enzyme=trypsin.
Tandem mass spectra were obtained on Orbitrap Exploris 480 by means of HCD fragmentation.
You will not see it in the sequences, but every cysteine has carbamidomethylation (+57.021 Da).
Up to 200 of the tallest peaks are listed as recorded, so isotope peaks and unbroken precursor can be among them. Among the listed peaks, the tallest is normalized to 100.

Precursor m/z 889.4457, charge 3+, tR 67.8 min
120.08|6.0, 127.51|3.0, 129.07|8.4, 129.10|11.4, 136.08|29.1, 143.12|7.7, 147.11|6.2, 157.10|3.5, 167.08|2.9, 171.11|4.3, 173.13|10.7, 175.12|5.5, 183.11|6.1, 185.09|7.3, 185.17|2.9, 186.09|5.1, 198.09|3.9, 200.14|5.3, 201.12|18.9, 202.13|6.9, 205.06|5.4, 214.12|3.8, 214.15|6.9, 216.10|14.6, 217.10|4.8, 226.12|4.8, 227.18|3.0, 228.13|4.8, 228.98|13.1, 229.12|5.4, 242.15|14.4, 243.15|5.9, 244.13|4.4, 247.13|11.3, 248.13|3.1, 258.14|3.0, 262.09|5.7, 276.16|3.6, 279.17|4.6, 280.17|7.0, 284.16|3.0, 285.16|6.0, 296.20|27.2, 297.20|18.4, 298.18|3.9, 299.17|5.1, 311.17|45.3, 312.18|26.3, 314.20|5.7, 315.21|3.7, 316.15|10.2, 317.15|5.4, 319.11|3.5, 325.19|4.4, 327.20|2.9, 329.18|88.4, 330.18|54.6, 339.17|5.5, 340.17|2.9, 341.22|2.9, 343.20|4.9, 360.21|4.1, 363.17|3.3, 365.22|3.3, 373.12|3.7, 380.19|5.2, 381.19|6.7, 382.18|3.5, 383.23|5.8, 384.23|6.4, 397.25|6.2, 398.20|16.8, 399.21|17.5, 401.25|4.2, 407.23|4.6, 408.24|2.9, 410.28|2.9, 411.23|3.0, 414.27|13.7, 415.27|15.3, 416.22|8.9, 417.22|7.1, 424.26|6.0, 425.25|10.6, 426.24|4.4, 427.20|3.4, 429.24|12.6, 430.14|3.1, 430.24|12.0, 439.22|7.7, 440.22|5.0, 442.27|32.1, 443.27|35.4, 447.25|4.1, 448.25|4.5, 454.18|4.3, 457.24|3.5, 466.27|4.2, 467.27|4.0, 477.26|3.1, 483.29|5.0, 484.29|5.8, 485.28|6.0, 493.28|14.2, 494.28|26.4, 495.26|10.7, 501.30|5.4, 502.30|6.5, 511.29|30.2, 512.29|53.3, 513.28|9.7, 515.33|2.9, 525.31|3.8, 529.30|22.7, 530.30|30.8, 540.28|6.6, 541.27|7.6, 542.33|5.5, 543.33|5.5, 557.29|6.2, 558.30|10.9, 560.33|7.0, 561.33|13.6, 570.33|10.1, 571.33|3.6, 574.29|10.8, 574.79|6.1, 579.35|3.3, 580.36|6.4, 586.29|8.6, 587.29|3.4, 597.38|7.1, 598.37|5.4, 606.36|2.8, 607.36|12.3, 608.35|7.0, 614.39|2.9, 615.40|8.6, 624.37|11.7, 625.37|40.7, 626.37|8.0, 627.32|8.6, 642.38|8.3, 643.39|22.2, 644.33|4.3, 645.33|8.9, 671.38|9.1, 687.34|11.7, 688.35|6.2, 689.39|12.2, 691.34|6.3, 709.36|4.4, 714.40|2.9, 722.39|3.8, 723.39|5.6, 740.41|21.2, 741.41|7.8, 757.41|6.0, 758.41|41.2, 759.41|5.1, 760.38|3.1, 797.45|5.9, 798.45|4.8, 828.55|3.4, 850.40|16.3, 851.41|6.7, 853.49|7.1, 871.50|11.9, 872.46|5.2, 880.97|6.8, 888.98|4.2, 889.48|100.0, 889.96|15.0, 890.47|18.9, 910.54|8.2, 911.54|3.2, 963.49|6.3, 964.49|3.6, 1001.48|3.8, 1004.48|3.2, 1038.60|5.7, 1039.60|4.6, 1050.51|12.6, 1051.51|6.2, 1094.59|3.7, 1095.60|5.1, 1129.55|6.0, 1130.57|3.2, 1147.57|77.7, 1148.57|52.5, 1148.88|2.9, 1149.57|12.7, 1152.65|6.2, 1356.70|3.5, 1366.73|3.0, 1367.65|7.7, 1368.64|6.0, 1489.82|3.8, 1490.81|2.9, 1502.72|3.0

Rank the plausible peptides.
DKVNIGLGIQGGM[Oxidation]GYPSIYTFYEK
Assignment confidence: 99%
Close rivals: none

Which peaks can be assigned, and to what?
y9 = 1147.57, y9 M+1 = 1148.57, b10-17^2+ = 511.29, immonium Y = 136.08, y6 = 850.40, y9 M+2 = 1149.57, y8 = 1050.51, y5 = 687.34, y1-18 = 129.10, y9^2+ = 574.29, b5 = 570.33, y4 = 586.29, b9 = 910.54, y11 = 1367.65, y3 = 439.22, int. PSI-18 = 280.17, y6 M+1 = 851.41, y7 = 963.49, y8 M+1 = 1051.51, b12 = 1152.65, y1 = 147.11, y9^2+ M+1 = 574.79, immonium F = 120.08, int. NIG = 285.16, y11 M+1 = 1368.64, y9-18 = 1129.55, b8 = 797.45, int. GGM[Oxidation] = 262.09, b10 = 1038.60, b11 = 1095.60, int. GIQ = 299.17, b3 = 343.20, b2-18 = 226.12, int. GLG = 228.13, b8 M+1 = 798.45, b10 M+1 = 1039.60, b3-18 = 325.19, int. PSIYTF = 709.36, b2 = 244.13, int. PSI = 298.18, y7 M+1 = 964.49, y2 = 276.16, b5 M+1 = 571.33, b4 = 457.24, int. GGM[Oxidation]G = 319.11, b14 = 1356.70, y4 M+1 = 587.29, b9 M+1 = 911.54, y9-18 M+1 = 1130.57, b15^2+ = 760.38, y2-18 = 258.14, b15-17 = 1502.72, int. IGLG = 341.22, int. VNI = 327.20

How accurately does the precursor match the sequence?
With a calculated m/z of 889.4439, the error comes to +2.1 ppm.